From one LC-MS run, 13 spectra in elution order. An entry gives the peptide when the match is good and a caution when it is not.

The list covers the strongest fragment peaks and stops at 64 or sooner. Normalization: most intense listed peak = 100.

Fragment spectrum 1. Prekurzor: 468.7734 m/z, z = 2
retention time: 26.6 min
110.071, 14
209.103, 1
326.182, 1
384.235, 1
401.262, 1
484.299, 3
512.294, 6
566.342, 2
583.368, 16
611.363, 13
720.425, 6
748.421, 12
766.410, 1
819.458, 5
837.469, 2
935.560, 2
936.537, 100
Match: RIGGQVHAV (prob. 0.95)
Calculated monoisotopic mass: 935.5301 Da; Taxon: Homo sapiens
Annotation: y3 at 326.18; b4 at 384.24; b5 at 512.29; b6 at 611.36; b7 at 748.42; b8 at 819.46; a5 at 484.30; a6 at 583.37; a7 at 720.43; parent at 936.54; Imm-H at 110.07

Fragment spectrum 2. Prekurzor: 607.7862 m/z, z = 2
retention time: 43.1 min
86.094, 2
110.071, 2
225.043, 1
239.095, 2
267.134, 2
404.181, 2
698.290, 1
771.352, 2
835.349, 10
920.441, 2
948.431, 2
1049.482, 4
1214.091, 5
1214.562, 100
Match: GM(ox)LHQDHITF (prob. 0.90)
Calculated monoisotopic mass: 1213.5550 Da; Taxon: Homo sapiens
Annotation: y2 at 267.13; b6 at 698.29; b7 at 835.35; b8 at 948.43; b9 at 1049.48; b7-CH4SO at 771.35; a8 at 920.44; parent at 1214.56; Imm-L/I at 86.09; Imm-H at 110.07

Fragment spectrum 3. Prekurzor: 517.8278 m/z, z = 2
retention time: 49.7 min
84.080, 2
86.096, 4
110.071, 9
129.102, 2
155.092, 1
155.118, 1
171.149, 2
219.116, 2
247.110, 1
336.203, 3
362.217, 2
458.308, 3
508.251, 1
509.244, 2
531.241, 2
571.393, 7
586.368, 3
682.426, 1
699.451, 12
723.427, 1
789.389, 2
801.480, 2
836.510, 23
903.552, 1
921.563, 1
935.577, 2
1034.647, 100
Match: VVHQGLIRI (prob. 0.95)
Calculated monoisotopic mass: 1033.6396 Da; Taxon: Homo sapiens
Annotation: y5 at 571.39; y6 at 699.45; y7 at 836.51; y8 at 935.58; b3 at 336.20; b8 at 903.55; y6-NH3 at 682.43; a2 at 171.15; parent at 1034.65; Imm-L/I at 86.10; Imm-H at 110.07

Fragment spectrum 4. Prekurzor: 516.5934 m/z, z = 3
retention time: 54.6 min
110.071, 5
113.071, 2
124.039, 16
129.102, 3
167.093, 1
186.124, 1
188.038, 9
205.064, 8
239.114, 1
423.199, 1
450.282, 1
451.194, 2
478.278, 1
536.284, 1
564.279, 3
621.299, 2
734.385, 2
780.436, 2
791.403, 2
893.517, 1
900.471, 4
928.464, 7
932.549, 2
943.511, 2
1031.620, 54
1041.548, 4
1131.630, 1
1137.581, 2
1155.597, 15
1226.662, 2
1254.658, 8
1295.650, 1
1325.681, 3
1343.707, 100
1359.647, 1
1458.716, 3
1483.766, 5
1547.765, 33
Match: GM(ox)PDTHLGIGHLNVA (prob. 0.90)
Calculated monoisotopic mass: 1546.7562 Da; Taxon: Homo sapiens
Annotation: y8 at 780.44; y9 at 893.52; y11 at 1131.63; y13 at 1343.71; b2 at 205.06; b13 at 1359.65; b14 at 1458.72; y5-NH3 at 536.28; b13-CH4SO at 1295.65; parent at 1547.77; internal TH at 239.11; internal PDTH at 451.19; internal PDTHL at 564.28; internal PDTHLG at 621.30; Imm-H at 110.07

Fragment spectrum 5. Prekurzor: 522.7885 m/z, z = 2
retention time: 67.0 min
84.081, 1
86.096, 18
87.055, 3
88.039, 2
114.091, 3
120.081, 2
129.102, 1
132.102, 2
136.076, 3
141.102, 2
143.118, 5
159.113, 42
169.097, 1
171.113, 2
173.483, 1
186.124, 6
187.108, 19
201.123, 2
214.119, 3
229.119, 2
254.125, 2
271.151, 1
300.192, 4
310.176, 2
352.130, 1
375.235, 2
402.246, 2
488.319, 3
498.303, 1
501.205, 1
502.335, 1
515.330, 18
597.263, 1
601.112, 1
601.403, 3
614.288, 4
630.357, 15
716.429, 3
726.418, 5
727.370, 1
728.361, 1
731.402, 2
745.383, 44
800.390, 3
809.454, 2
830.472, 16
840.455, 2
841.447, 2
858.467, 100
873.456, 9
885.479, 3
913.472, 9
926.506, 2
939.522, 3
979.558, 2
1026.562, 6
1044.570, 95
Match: SVLDDNRLL (prob. 0.99)
Calculated monoisotopic mass: 1043.5611 Da; Taxon: Homo sapiens
Annotation: y1 at 132.10; y4 at 515.33; y5 at 630.36; y6 at 745.38; y7 at 858.47; b2 at 187.11; b3 at 300.19; b7 at 800.39; b8 at 913.47; y1-H2O at 114.09; y4-NH3 at 498.30; y6-H2O at 727.37; y6-NH3 at 728.36; y7-H2O at 840.46; y7-NH3 at 841.45; y8-H2O at 939.52; b2-H2O at 169.10; a2 at 159.11; a8 at 885.48; parent at 1044.57; internal LD-CO at 201.12; internal LD at 229.12; internal NR at 271.15; internal DDNR at 501.21; Imm-L/I at 86.10; Imm-N at 87.06; Imm-D at 88.04
Apparently also in the isolation window: NVNDLLTRV (2+), giving b2 at 214.12; y3 at 375.24; y4 at 488.32; y5 at 601.40; y6 at 716.43; y7 at 830.47; b8 at 926.51

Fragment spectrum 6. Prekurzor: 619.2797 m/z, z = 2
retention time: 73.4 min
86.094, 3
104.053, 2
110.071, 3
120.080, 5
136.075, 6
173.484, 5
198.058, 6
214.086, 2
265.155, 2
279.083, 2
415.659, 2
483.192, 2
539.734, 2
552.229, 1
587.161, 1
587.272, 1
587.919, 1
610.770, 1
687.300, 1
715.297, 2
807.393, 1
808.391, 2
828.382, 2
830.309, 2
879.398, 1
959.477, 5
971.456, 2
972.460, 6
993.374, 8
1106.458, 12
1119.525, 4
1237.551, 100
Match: M(ox)MWNNHYIL (prob. 0.60) or MM(ox)WNNHYIL (prob. 0.40)
Same sequence; the site is what is uncertain.
Taxon: Homo sapiens
Annotation (top candidate): y7 at 959.48; b2 at 279.08; b6 at 830.31; b6^2 at 415.66; b7 at 993.37; b8 at 1106.46; parent-NH3^2 at 610.77; parent at 1237.55; Imm-M at 104.05; Imm-H at 110.07; Imm-Y at 136.08

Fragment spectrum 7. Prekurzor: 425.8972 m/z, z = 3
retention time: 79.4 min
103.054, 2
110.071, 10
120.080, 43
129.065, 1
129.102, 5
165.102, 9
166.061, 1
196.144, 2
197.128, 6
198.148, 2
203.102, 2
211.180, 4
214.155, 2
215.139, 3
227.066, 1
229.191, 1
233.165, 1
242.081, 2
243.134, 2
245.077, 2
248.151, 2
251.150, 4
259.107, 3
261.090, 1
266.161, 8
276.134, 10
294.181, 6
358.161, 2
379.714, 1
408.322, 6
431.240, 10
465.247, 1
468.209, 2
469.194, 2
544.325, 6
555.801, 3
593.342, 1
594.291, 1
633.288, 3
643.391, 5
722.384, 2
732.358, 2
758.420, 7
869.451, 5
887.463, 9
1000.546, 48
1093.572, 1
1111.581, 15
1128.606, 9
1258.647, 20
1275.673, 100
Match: FQIEDVIHKF (prob. 0.99)
Calculated monoisotopic mass: 1274.6659 Da; Taxon: Homo sapiens
Annotation: y2 at 294.18; y3 at 431.24; y4 at 544.33; y5 at 643.39; y6 at 758.42; y6^2 at 379.71; y7 at 887.46; y8 at 1000.55; y9 at 1128.61; b2 at 276.13; b5 at 633.29; b6 at 732.36; b9^2 at 555.80; y7-H2O at 869.45; y9-NH3 at 1111.58; b2-NH3 at 259.11; b9-NH3 at 1093.57; parent at 1275.67; internal IE-CO at 215.14; internal ED-H2O at 227.07; internal IE at 243.13; internal ED at 245.08; internal IH at 251.15; internal HK at 266.16; internal IED at 358.16; internal DVIH at 465.25; Imm-H at 110.07; Imm-F at 120.08

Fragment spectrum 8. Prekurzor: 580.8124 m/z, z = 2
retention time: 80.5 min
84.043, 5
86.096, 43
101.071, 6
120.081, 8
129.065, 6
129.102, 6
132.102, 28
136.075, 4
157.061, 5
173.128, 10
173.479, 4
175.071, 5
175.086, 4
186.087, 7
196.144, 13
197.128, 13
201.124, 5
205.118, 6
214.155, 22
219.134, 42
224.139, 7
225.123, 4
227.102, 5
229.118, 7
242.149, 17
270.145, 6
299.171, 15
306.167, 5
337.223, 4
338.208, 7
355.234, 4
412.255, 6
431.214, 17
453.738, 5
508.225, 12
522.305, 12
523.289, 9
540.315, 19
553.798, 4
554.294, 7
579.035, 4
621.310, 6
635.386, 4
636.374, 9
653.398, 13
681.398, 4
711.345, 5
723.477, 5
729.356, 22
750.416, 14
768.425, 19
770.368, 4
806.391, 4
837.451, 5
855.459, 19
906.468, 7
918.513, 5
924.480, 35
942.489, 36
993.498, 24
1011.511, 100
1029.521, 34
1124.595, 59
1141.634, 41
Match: QILGQLDSSSL (prob. 0.99)
Calculated monoisotopic mass: 1159.6085 Da; Taxon: Homo sapiens
Annotation: y1 at 132.10; y2 at 219.13; y3 at 306.17; y5 at 508.23; y6 at 621.31; y8 at 806.39; b2 at 242.15; b3 at 355.23; b4 at 412.26; b5 at 540.32; b6 at 653.40; b7 at 768.43; b8 at 855.46; b9 at 942.49; b10 at 1029.52; y2-H2O at 201.12; b2-H2O at 224.14; b2-NH3 at 225.12; b3-H2O at 337.22; b3-NH3 at 338.21; b5-H2O at 522.31; b5-NH3 at 523.29; b6-H2O at 635.39; b6-NH3 at 636.37; b7-H2O at 750.42; b8-H2O at 837.45; b9-H2O at 924.48; b10-H2O at 1011.51; a1 at 101.07; a2 at 214.16; internal SS-H2O at 157.06; internal SS at 175.07; internal GQ at 186.09; internal LD at 229.12; internal LGQ at 299.17; Imm-Q-NH3 at 84.04; Imm-L/I at 86.10

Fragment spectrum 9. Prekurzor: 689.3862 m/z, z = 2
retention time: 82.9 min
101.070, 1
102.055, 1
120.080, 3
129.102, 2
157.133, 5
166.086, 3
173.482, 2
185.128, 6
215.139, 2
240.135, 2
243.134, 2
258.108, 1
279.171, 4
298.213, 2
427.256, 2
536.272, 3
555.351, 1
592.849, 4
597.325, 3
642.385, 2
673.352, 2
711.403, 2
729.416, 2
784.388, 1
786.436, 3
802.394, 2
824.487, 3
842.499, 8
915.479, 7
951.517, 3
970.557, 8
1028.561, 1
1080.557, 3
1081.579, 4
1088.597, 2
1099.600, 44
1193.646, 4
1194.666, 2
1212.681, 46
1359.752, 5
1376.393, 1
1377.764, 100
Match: ALIEKSSIQELF (prob. 0.99)
Calculated monoisotopic mass: 1376.7551 Da; Taxon: Homo sapiens
Annotation: y1 at 166.09; y2 at 279.17; y4 at 536.27; y8 at 951.52; y9 at 1080.56; y10 at 1193.65; y10^2 at 597.33; b2 at 185.13; b3 at 298.21; b4 at 427.26; b5 at 555.35; b6 at 642.39; b7 at 729.42; b8 at 842.50; b9 at 970.56; b10 at 1099.60; b11 at 1212.68; b7-H2O at 711.40; b8-H2O at 824.49; b11-H2O at 1194.67; a2 at 157.13; parent at 1377.76; internal IE-CO at 215.14; internal IE at 243.13; internal QE at 258.11; Imm-Q at 101.07; Imm-E at 102.06; Imm-F at 120.08

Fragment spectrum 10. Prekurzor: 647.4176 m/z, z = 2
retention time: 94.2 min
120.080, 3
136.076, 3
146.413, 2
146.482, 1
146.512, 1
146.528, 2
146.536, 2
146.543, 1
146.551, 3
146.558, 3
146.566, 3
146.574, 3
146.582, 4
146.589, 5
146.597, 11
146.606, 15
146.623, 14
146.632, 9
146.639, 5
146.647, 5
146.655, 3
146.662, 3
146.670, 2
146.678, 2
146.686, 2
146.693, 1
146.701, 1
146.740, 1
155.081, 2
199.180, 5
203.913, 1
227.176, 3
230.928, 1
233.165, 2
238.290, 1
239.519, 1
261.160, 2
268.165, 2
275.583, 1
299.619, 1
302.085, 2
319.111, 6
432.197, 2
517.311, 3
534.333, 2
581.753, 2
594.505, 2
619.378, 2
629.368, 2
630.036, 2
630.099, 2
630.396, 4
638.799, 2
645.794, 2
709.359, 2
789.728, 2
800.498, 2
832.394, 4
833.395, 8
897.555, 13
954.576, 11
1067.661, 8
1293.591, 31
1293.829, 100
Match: LLLGPGLLATVRA (prob. 0.90)
Calculated monoisotopic mass: 1292.8180 Da; Taxon: Homo sapiens
Annotation: y5 at 517.31; y6 at 630.40; y8 at 800.50; y9 at 897.56; y10 at 954.58; y11 at 1067.66; y11^2 at 534.33; b2 at 227.18; a2 at 199.18; parent at 1293.83

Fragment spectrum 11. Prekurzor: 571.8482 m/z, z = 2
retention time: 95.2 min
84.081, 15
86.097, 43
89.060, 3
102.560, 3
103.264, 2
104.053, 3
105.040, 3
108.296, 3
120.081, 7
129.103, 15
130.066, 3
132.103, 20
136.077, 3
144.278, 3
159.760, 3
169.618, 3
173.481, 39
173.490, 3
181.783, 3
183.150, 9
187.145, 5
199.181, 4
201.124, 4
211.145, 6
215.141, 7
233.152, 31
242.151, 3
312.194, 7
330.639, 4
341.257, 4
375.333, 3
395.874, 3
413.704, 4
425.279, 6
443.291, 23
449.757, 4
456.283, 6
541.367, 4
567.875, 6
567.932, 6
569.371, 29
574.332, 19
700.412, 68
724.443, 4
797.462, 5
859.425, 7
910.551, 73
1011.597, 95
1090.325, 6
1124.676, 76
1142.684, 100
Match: KVLDIMPLTL (prob. 0.99)
Calculated monoisotopic mass: 1141.6781 Da; Taxon: Homo sapiens
Annotation: y1 at 132.10; y2 at 233.15; y4 at 443.29; y5 at 574.33; b3 at 341.26; b4 at 456.28; b5 at 569.37; b6 at 700.41; b7 at 797.46; b8 at 910.55; b9 at 1011.60; y2-H2O at 215.14; y4-H2O at 425.28; b2-NH3 at 211.15; internal PLT at 312.19; Imm-K-NH3 at 84.08; Imm-L/I at 86.10; Imm-M at 104.05

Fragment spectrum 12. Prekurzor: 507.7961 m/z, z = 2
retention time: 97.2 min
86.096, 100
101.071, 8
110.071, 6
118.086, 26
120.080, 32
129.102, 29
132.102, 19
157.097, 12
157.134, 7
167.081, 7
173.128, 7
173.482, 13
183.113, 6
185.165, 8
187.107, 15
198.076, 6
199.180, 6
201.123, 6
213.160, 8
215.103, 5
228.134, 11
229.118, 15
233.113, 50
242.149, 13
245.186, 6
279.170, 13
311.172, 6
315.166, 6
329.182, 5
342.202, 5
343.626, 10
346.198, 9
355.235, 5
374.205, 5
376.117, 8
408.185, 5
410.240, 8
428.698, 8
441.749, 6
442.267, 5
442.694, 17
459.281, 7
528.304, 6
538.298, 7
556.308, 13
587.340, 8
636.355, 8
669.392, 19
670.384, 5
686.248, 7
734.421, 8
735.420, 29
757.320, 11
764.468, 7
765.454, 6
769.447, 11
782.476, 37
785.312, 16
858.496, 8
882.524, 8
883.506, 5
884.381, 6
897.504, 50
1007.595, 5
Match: GVASLQLLDV (prob. 0.99)
Calculated monoisotopic mass: 1013.5757 Da; Taxon: Homo sapiens
Annotation: y1 at 118.09; y2 at 233.11; y3 at 346.20; y4 at 459.28; y5 at 587.34; y8 at 858.50; b2 at 157.10; b3 at 228.13; b4 at 315.17; b6 at 556.31; b7 at 669.39; b8 at 782.48; b9 at 897.50; y2-H2O at 215.10; y7-H2O at 769.45; b5-H2O at 410.24; b6-H2O at 538.30; b8-H2O at 764.47; b8-NH3 at 765.45; a2 at 129.10; internal SL-CO at 173.13; internal SL-H2O at 183.11; internal SL at 201.12; internal LD at 229.12; internal LQ at 242.15; internal SLQ-H2O at 311.17; internal SLQ at 329.18; internal LLD at 342.20; internal LQL at 355.24; internal SLQL at 442.27; Imm-L/I at 86.10; Imm-Q at 101.07

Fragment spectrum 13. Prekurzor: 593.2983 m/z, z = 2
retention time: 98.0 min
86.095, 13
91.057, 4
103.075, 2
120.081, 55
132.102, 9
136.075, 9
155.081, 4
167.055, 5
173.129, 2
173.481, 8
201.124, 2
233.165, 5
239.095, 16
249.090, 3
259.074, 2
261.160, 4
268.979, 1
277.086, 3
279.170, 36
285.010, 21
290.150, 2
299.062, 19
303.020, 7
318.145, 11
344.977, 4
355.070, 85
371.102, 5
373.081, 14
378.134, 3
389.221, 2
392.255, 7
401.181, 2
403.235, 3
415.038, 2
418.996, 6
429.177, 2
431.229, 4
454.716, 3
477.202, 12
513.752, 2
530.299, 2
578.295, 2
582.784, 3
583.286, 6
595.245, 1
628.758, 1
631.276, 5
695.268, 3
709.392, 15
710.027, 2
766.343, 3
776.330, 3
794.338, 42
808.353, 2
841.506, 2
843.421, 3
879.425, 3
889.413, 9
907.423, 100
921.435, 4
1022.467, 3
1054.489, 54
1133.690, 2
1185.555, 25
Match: VTM(ox)EPGYLFL (prob. 0.99)
Calculated monoisotopic mass: 1184.5787 Da; Taxon: Homo sapiens
Annotation: y1 at 132.10; y2 at 279.17; y3 at 392.26; y6 at 709.39; b2 at 201.12; b4 at 477.20; b6 at 631.28; b7 at 794.34; b8 at 907.42; b9 at 1054.49; y2-H2O at 261.16; b7-H2O at 776.33; b8-CH4SO at 843.42; b8-H2O at 889.41; a2 at 173.13; a7 at 766.34; a8 at 879.43; internal PG at 155.08; internal TM(ox) at 249.09; internal M(ox)E-H2O at 259.07; internal M(ox)E at 277.09; internal PGY at 318.15; internal TM(ox)E at 378.13; internal PGYL at 431.23; internal PGYLF at 578.30; Imm-L/I at 86.10; Imm-F at 120.08; Imm-Y at 136.08

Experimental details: Material from Homo sapiens was analysed. Recorded for this sample: run type: fraction series; strain: SK-N-MC expressing HLA-A*02:01; material: cells; health: Ewing sarcoma; treatment: untreated; extract: HLA class I peptides (bb7.2 immunoprecipitation); fraction: 2. The peptides were not produced by a protease digestion step. Measurements were performed with Orbitrap Fusion as the instrument.